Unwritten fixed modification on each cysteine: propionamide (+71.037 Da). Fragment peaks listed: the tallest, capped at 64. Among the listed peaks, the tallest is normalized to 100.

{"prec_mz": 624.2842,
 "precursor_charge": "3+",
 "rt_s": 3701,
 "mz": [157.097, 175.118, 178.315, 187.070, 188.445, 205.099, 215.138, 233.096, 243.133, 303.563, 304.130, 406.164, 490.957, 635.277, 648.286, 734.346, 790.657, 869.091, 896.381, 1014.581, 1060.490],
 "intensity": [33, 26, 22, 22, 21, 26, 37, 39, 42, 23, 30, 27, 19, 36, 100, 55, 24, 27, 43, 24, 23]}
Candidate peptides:
  IEFEEVDITM[+15.9949]SEEQR (probable)
Modified residues: oxidation on M10
Molecular formula: C78H123N19O32S
Bonds covered: 4 of 14
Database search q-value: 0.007
From protein: SH3 domain-binding glutamic acid-rich-like protein 2 (SH3BGRL2, A4IFC4)
Position in protein: 32-46
Neutral mass: 1869.831 Da
Order taken from the database: I1-E2, F3-E5, V6-I8, T9-Q14
Annotation: 175.118 (y(1)) | 896.381 (y(7)) | 243.133 (b(2)) | 648.286 (b(5)) | 1060.490 (y(9)-CH4SO) | 215.138 (a(2))

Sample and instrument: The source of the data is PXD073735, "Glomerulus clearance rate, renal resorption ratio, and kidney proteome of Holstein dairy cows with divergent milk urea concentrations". The biological source of the sample is Bos taurus. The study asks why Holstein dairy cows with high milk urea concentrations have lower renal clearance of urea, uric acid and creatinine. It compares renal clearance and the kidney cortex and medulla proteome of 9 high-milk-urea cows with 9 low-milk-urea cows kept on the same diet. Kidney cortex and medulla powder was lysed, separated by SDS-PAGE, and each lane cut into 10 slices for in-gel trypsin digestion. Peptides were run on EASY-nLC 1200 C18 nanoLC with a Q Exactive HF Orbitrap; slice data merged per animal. Conditions of this sample: strain: German Holstein; material: kidney cortex and medulla; medium: total mixed ration, 15% crude protein. Protein digestion was performed with trypsin. Instrument for these spectra: Q Exactive HF.